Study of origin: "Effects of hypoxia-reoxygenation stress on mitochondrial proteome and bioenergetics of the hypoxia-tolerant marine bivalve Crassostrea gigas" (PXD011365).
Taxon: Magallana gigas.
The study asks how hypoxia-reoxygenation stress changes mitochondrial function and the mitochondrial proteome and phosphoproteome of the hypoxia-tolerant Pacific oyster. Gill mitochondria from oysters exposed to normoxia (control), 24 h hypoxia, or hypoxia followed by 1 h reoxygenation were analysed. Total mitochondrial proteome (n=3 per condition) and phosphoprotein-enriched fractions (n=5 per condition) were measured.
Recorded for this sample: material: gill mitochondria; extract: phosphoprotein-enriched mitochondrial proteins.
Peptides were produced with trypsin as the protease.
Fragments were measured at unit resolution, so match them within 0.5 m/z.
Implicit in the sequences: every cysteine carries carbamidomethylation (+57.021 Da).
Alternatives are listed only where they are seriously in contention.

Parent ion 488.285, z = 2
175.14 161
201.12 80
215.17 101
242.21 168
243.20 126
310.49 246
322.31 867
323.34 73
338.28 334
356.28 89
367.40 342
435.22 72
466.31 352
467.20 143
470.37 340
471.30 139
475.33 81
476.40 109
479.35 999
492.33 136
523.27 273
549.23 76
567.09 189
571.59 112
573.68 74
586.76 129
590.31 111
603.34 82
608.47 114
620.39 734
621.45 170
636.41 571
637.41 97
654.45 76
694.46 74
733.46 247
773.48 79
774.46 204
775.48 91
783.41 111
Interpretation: ELIQGLFR
Assignment confidence: high
Alternatives: none close
Modifications: none; Calculated mass: 974.5549 Da; Measured neutral mass: 974.555 Da; Residues the ladder does not order: E1-L2
Interpreted peaks: parent-H2O++ at 479.35, y2 at 322.31, y5 at 620.39, b6-H2O at 636.41, b4-H2O at 466.31, y6++ at 367.40, b3-H2O at 338.28, b5-H2O at 523.27, y6 at 733.46, y5 13C at 621.45, y1 at 175.14, b4-H2O 13C at 467.20, y4 at 492.33, b2 at 243.20, b7-H2O at 783.41, a2 at 215.17, b3 at 356.28, y5-NH3 at 603.34, y4-NH3 at 475.33, a7 at 773.48, b6 at 654.45, y3 at 435.22